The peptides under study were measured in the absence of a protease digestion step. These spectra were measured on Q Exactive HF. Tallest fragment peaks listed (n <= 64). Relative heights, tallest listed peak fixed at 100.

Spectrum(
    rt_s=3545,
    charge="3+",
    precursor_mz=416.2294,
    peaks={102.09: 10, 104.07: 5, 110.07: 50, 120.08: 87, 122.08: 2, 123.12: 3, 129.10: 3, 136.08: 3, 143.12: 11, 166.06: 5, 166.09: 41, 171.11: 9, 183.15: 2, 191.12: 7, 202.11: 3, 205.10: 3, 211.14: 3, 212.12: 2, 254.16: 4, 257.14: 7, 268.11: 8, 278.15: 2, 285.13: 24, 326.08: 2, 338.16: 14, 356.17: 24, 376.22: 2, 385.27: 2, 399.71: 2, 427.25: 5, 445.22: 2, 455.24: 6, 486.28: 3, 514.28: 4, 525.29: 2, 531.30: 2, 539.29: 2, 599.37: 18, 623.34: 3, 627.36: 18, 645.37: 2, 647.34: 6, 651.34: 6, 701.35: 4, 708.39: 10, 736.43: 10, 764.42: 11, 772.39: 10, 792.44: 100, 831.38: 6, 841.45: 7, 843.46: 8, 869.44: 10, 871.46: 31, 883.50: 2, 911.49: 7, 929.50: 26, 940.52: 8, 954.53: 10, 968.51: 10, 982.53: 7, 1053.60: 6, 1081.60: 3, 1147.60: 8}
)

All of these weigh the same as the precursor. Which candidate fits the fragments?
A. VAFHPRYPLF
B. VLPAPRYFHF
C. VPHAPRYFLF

A. Matched fragment ions of the b and y series: 12 for A, 3 for B and 4 for C.

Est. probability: 0.99
Explained peaks:
792.44 y6
120.08 imm. F
110.07 imm. H
166.09 y1
871.46 b7
929.50 y7
356.17 internal-AFH
285.13 internal-FH
627.36 internal-PRYPL
143.12 a2
708.39 b6
968.51 b8
171.11 b2
843.46 a7
940.52 a8
1147.60 y9
257.14 internal-FH-CO
1053.60 a9
455.24 b4
427.25 a4
514.28 internal-PRYP
254.16 internal-PR
136.08 imm. Y
1081.60 b9
211.14 internal-PL
183.15 internal-PL-CO
539.29 y4
376.22 y3